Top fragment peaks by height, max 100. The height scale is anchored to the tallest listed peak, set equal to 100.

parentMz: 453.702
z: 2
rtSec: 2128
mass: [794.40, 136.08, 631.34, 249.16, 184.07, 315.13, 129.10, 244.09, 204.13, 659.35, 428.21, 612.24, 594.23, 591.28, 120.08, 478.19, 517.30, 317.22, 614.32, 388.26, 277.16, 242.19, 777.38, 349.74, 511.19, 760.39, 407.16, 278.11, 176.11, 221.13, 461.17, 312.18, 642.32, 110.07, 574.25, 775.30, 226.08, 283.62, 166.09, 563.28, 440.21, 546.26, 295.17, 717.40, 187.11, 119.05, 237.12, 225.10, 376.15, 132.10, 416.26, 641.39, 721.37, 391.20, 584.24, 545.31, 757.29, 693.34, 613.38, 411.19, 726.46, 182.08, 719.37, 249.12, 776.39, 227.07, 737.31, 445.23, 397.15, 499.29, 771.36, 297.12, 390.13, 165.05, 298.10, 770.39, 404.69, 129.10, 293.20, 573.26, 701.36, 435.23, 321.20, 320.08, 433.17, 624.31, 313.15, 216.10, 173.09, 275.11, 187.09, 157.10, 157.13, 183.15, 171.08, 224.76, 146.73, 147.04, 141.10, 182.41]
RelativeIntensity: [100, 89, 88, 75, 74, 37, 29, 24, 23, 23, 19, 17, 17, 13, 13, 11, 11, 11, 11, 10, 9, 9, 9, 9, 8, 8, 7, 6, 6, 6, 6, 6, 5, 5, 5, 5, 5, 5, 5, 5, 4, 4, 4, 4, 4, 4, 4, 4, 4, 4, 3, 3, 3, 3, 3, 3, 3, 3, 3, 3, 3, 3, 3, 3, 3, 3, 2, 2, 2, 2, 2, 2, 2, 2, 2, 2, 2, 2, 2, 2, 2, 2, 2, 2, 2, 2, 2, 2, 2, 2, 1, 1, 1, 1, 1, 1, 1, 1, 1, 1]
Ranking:
1) HSDGNTYL [strong]
Formula: C38H55N11O15
Calculated mass: 905.3879 Da
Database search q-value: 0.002
Observed mass: 905.389 Da
Peak identities:
H immonium 110.07
y1 132.10
Y immonium 136.08
b2 225.10
y2-H2O 277.16
y2 295.17
b4 397.15
b5 511.19
a6 584.24
b6-H2O 594.23
b6 612.24
b7-H2O 757.29
b7 775.30

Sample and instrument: The sample material stems from Homo sapiens. Conditions of this sample: material: primary tumor tissue (colon); clinical group: colorectal adenocarcinoma; extract: HLA class I peptides (W6/32 immunoprecipitation). Proteolytic digestion was not part of the sample preparation. The instrument used was Orbitrap Ascend.